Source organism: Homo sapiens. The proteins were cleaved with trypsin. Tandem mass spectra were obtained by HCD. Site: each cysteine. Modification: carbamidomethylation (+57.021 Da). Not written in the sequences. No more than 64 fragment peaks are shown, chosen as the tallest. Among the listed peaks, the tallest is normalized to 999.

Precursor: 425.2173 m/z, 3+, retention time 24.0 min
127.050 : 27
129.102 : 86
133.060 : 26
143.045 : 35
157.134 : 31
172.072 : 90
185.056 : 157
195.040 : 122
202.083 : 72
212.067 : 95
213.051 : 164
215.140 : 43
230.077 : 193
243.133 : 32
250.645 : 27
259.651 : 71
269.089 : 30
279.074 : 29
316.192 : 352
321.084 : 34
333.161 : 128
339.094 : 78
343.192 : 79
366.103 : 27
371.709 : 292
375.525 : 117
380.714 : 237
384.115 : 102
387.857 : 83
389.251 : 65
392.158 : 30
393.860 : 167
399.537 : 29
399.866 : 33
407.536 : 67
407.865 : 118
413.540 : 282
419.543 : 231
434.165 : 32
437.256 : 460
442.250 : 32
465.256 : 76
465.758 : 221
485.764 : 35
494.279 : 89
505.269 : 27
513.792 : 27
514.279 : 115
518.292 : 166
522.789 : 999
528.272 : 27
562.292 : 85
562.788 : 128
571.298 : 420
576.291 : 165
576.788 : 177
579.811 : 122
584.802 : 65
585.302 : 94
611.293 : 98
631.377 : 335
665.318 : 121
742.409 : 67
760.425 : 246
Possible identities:
1. DNGNIELENKK | 99%
Modified residues: none | Explained intensity: 63% | Protein's organism: Homo sapiens | Observed mass: 1272.630 Da | Residues the ladder does not order: N9-K11
Assignments:
- 522.79: y9++
- 437.26: y7++
- 571.30: y10-NH3++
- 316.19: y5++
- 631.38: y5+
- 371.71: y6-H2O++
- 760.43: y6+
- 380.71: y6++
- 419.54: p-NH3+++
- 230.08: b2+
- 518.29: y4+
- 213.05: b2-NH3+
- 579.81: y10++
- 514.28: y9-NH3++
- 384.12: b4-NH3+
- 212.07: b2-H2O+
- 172.07: int. NG
- 494.28: y8++
- 129.10: y1-H2O+
- 202.08: a2+
- 259.65: y4++
- 742.41: y6-H2O+
- 389.25: y3+
- 215.14: int. IE-CO
- 485.76: y8-NH3++
- 243.13: int. IE
- 269.09: b3-H2O+
- 250.65: y4-H2O++